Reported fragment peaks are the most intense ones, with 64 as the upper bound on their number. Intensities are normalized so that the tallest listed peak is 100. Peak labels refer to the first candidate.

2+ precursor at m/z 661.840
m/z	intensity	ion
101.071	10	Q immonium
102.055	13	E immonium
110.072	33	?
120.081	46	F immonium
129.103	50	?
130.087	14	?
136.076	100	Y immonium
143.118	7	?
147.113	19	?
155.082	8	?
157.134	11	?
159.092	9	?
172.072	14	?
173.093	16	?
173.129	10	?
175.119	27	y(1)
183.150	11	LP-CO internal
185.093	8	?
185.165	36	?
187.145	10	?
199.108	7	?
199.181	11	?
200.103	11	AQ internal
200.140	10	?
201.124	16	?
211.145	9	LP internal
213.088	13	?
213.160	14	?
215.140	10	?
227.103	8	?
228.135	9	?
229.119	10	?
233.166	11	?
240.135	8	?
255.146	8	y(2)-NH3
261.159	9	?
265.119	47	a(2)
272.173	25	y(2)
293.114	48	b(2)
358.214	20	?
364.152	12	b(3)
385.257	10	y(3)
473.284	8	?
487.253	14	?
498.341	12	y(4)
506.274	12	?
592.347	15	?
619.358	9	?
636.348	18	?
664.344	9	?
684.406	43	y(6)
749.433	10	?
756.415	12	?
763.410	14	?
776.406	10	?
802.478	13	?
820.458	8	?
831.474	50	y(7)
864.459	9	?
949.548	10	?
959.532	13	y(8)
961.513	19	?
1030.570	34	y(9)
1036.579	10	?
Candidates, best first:
- YEAQFGEILPR (prob. 99%)
Modified residues: none
Calculated monoisotopic mass: 1321.6667 Da
Explained intensity: 47%
Bonds covered: 8 of 10
Precursor neutral mass: 1321.665 Da
Residues the ladder does not order: Y1-E2, G6-E7

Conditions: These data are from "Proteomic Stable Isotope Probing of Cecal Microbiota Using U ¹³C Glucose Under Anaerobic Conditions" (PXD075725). Recorded for this sample: organism: mouse cecal microbiota; treatment: 100% U-13C glucose labelling; medium: deoxygenated M9 medium with 0.3 g/L sodium thioglycolate; setting: anaerobic incubation. The digest was prepared with trypsin. The instrument in this experiment was Orbitrap Fusion Lumos; ions were fragmented by HCD.